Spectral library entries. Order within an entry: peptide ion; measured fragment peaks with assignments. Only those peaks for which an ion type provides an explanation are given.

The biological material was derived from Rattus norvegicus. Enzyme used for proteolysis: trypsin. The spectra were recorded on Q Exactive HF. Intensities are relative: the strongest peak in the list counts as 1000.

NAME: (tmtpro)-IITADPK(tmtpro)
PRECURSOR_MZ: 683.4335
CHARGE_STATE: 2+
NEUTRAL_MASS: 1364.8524
# m/z (Th),Rel. Int.,Ion
305.214,122,cleaved tag
390.304,125,a1
418.298,309,b1
451.320,76,y1
503.388,15,a2
531.383,144,b2
548.373,1000,y2
632.430,95,b3
663.403,67,y3
685.457,10,b4-H2O
703.468,73,b4
734.437,45,y4
818.494,245,b5
835.484,34,y5
948.568,31,y6
Conf.: 99%

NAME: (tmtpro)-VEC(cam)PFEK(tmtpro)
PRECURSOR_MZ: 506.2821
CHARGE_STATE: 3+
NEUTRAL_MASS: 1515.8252
# m/z (Th),Rel. Int.,Ion
120.081,108,F immonium
217.133,353,int PF-CO
226.163,11,y1²⁺
245.128,64,int PF
277.118,26,int FE
290.080,32,int EC(cam)
305.214,161,cleaved tag
374.171,30,int PFE
376.288,99,a1
404.283,448,b1
451.319,621,y1
533.325,849,b2
562.352,203,y2-H2O
580.362,646,y2
665.360,365,a3
675.344,22,b3-H2O
693.355,1000,b3
709.419,19,y3-H2O
727.430,275,y3
824.483,163,y4
909.481,17,a5
937.477,21,b5
Conf.: 99%